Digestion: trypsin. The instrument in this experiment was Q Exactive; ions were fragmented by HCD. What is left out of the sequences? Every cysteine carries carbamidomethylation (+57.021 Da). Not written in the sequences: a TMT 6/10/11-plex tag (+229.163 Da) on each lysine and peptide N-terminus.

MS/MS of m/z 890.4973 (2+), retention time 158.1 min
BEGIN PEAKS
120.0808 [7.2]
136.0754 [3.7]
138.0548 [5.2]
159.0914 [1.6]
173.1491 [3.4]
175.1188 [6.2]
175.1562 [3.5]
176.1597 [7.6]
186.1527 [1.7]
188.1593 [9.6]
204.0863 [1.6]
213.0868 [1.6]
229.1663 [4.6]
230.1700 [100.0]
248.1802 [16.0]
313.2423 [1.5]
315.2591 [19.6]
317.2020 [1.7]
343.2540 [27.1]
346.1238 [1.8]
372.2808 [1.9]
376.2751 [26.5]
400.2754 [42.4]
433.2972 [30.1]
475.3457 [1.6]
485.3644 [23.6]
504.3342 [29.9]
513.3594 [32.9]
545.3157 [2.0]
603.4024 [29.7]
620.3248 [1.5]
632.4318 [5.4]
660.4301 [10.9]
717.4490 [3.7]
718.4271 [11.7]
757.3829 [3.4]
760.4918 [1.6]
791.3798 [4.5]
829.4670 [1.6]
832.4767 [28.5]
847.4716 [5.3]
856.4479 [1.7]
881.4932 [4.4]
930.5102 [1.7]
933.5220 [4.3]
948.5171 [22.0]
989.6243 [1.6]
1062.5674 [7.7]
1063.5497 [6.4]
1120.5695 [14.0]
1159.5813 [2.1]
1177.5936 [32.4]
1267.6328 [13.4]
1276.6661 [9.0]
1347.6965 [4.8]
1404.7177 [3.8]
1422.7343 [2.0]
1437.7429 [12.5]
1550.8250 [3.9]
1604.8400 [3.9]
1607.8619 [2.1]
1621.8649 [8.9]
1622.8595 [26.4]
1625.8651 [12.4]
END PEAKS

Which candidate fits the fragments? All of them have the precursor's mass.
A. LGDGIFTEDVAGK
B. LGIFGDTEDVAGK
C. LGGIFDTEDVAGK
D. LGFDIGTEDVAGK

(B)
b and y ion matches: 17 for A, 23 for B, 19 for C and 17 for D.

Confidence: high
Labelled peaks:
- 376.2751: y1
- 433.2972: y2
- 504.3342: y3
- 603.4024: y4
- 718.4271: y5
- 847.4716: y6
- 948.5171: y7
- 1063.5497: y8
- 1120.5695: y9
- 1267.6328: y10
- 1437.7429: y12
- 343.2540: b1
- 400.2754: b2
- 513.3594: b3
- 660.4301: b4
- 717.4490: b5
- 832.4767: b6
- 933.5220: b7
- 1062.5674: b8
- 1177.5936: b9
- 1276.6661: b10
- 1347.6965: b11
- 1404.7177: b12
- 829.4670: y6-H2O
- 930.5102: y7-H2O
- 1159.5813: b9-H2O
- 315.2591: a1
- 372.2808: a2
- 485.3644: a3
- 632.4318: a4
- 881.4932: prec-H2O 2+
- 346.1238: internal-DTE
- 120.0808: imm(F)
- 230.1700: intact tag